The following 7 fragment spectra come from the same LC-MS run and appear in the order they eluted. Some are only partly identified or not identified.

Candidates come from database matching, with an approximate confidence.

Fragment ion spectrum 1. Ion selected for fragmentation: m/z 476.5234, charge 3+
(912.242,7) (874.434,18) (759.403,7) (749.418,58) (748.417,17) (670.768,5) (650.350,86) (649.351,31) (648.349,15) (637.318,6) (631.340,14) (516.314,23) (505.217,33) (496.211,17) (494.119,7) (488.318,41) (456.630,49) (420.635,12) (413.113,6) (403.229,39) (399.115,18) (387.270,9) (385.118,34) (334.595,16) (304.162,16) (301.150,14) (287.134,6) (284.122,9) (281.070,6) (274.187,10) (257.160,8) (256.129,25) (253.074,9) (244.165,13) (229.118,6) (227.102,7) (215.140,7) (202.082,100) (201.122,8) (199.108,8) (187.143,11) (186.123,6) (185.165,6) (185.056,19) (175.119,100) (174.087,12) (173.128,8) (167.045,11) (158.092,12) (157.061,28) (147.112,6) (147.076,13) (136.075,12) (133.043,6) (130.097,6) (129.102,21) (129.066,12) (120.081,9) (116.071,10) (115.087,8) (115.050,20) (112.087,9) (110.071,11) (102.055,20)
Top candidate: SSEDPNEDIVER and a calcium ion in place of two protons (+37.947 Da), position not fixed by the fragments
Conf.: good
Observed mass: 1426.548 Da
Peak annotations:
y1: 175.119
y2: 304.162
y3: 403.229
y4: 516.314
y5: 631.340
y11++: 670.768
y1-NH3: 158.092
y2-NH3: 287.134
b2-H2O: 157.061
a2: 147.076
int E[Cation:Ca]DPN: 494.119
immonium E: 102.055
immonium R-NH3: 112.087

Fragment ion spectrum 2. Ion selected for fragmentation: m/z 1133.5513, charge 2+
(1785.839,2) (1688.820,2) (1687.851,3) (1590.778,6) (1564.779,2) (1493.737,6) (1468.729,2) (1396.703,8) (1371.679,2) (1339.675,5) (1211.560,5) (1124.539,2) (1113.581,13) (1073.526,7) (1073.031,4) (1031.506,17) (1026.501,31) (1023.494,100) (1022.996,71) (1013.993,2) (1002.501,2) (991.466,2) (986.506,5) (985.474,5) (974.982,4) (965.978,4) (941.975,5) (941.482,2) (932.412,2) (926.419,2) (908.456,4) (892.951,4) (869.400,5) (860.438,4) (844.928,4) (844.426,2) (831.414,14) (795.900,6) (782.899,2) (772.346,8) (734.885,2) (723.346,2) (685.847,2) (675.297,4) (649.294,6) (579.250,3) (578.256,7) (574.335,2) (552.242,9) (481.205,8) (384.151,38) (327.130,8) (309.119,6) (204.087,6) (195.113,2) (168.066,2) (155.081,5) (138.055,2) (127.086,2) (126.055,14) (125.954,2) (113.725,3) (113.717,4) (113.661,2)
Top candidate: unknown
Observed mass: 2265.088 Da

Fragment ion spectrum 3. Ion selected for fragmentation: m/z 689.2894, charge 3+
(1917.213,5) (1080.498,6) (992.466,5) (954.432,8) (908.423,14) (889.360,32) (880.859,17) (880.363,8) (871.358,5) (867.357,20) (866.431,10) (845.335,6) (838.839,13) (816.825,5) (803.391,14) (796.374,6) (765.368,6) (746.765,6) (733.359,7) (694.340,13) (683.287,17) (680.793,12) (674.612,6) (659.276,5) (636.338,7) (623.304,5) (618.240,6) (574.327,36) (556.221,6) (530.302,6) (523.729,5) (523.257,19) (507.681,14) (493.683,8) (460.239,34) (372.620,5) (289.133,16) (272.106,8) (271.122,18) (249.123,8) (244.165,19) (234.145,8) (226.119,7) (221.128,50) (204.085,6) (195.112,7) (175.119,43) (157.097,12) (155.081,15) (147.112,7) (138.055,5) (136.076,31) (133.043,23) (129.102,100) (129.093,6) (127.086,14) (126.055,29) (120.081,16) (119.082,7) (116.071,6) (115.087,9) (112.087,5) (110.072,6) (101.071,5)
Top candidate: C[Carbamidomethyl]KTGSGDIENYNDATQVR with a calcium ion in place of two protons (+37.947 Da) (unlocalised)
Conf.: tentative
Observed mass: 2064.846 Da
Peak annotations:
y1: 175.119
y5: 574.327
y7: 803.391
y9: 1080.498
y11++: 680.793
y15++: 838.839
y16++: 889.360
b2: 289.133
b9++: 493.683
b13++: 746.765
y16-H2O++: 880.363
y16-NH3++: 880.859
b2-H2O: 271.122
b2-NH3: 272.106
a1: 133.043
p-H2O+++: 683.287
immonium Q: 101.071
immonium R-NH3: 112.087
immonium Y: 136.076

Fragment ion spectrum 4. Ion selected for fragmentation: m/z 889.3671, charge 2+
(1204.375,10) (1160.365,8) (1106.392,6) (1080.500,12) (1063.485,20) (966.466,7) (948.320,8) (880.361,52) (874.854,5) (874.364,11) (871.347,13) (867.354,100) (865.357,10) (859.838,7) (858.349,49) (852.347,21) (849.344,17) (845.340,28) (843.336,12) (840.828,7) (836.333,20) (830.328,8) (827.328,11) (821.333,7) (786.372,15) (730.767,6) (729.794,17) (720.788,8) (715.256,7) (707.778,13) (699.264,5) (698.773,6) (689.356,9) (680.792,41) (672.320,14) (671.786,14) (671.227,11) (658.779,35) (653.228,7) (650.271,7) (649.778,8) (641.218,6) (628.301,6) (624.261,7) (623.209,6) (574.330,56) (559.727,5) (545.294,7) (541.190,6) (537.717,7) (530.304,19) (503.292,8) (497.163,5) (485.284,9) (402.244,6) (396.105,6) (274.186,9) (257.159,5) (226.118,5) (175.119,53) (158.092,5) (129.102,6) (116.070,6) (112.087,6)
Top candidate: unknown
Observed mass: 1776.720 Da

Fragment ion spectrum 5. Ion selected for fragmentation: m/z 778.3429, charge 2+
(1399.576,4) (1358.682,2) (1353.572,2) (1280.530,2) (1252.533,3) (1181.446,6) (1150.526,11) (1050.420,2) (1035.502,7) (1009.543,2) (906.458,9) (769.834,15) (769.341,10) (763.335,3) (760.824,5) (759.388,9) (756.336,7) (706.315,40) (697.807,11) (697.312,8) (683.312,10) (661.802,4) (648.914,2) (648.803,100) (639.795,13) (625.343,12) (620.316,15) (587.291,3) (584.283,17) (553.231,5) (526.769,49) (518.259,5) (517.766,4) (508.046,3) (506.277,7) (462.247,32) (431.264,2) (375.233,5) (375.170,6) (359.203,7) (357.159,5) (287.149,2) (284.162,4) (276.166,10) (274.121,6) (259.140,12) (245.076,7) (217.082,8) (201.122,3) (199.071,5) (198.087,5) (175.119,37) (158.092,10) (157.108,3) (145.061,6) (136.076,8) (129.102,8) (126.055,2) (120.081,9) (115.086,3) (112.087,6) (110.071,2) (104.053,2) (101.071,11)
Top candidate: SGN[Deamidated]EDEFRNMVTR
Conf.: firm
PTMs: deamidation on N3 | Molecular formula: C62H98N20O25S | Mass error: -1.3 ppm | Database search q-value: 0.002 | Observed mass: 1554.671 Da | Stretches of unproven order: S1-G2, F7-R8
Peak annotations:
y1: 175.119
y2: 276.166
y3: 375.233
y4: 506.277
y5: 620.316
y7++: 462.247
y8++: 526.769
y9++: 584.283
y10++: 648.803
y11++: 706.315
b2: 145.061
b9: 1050.420
b10: 1181.446
b11: 1280.530
y1-H2O: 157.108
y1-NH3: 158.092
y2-NH3: 259.140
y6-NH3: 759.388
y7-NH3: 906.458
y8-NH3: 1035.502
y8-H2O++: 517.766
y8-NH3++: 518.259
y9-NH3: 1150.526
y10-H2O++: 639.795
y11-H2O++: 697.312
y11-NH3++: 697.807
p-H2O++: 769.341
p-NH3++: 769.834
int VT: 201.122
int N[Deamidated]E-CO: 217.082
int N[Deamidated]E: 245.076
immonium M: 104.053
immonium R-NH3: 112.087
immonium F: 120.081

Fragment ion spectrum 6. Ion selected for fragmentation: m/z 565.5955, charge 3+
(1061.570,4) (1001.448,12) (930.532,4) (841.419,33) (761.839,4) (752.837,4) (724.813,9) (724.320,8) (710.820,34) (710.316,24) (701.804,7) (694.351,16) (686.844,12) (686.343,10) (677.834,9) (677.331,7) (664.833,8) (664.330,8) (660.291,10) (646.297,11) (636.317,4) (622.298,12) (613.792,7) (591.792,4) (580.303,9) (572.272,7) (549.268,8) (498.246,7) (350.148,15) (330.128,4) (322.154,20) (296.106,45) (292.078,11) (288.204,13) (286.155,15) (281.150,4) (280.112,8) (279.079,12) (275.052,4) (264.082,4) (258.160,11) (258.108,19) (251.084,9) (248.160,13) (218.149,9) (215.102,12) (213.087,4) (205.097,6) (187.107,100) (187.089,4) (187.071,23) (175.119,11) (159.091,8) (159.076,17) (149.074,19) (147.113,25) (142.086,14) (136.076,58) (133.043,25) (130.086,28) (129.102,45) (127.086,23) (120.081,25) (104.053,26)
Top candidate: unidentified
Observed mass: 1693.765 Da

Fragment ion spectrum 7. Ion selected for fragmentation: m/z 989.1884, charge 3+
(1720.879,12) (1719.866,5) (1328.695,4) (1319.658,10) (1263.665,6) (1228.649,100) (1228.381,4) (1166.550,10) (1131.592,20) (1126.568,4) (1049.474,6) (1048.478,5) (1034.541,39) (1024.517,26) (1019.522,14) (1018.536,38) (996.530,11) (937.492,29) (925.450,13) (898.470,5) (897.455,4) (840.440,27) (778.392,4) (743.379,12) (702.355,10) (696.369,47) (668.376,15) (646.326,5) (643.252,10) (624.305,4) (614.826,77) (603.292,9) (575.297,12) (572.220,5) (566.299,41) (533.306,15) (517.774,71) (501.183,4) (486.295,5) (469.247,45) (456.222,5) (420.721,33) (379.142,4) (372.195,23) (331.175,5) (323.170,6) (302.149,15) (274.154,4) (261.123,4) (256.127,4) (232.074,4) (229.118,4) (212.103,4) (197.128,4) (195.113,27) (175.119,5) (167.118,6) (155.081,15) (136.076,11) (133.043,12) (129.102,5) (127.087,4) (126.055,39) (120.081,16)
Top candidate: unassigned
Observed mass: 2964.543 Da

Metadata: Species in the dataset: Mycobacterium tuberculosis and Homo sapiens. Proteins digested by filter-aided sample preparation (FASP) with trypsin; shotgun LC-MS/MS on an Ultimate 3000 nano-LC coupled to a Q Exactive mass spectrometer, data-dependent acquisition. Sample details: extract: FASP tryptic digest. Proteins were subjected to digestion with trypsin. Measured on Q Exactive (HCD).